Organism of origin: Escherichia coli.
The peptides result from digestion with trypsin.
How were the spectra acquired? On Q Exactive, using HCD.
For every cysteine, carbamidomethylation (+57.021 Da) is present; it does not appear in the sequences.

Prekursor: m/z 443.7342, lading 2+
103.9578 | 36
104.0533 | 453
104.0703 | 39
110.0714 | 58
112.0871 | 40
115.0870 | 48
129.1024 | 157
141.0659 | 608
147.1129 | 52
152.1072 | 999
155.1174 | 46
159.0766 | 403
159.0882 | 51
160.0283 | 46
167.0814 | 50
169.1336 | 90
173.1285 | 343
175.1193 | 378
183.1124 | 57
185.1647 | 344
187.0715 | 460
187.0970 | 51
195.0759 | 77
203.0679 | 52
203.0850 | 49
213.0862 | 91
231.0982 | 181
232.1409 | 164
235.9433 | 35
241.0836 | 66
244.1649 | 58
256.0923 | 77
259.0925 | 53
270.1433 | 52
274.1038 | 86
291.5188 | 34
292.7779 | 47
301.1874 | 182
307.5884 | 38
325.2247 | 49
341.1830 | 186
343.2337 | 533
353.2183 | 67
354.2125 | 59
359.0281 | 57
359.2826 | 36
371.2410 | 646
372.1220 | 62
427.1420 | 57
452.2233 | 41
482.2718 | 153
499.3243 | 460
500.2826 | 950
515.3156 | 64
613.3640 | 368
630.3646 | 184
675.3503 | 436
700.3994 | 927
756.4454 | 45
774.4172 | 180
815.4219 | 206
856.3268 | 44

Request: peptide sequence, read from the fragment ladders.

The precursor ion (m/z 443.7342, charge 2+) has a neutral mass of 885.454 Da.

y series (read from the C-terminus; start 19.018, water plus a proton):
y1 175.1193: +156.1015 = R
y(n) 371.2410: +196.1217 = a gap (could be P + V, in either order)
y(n) 500.2826: +129.0416 = E
y(n) 613.3640: +113.0814 = L/I
y(n) 700.3994: +87.0354 = S
y(n) 815.4219: +115.0225 = D
Remainder from the last y ion to MH+: 71.04 = A

b ladder, starting at 1.007 for a proton, read from the N-terminus:
b(n) 187.0715: +186.0642 = a gap (could be W, or A + D, or E + G, in either order)
b(n) 274.1038: +87.0323 = S

Partial sequence: ADSLE[gap 196.1217]R. Leu and Ile weigh the same, so both are written L.

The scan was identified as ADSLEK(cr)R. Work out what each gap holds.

196.1217 = K(cr) (calculated 196.121)
The peptide's calculated mass is 885.456 Da.

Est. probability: 99%
Fragment ions:
112.0871,immonium R-NH3
159.0766,a2
175.1193,y1
187.0715,b2
256.0923,b3-H2O
274.1038,b3
354.2125,y2-NH3
371.2410,y2
482.2718,y3-H2O
500.2826,y3
613.3640,y4
700.3994,y5
815.4219,y6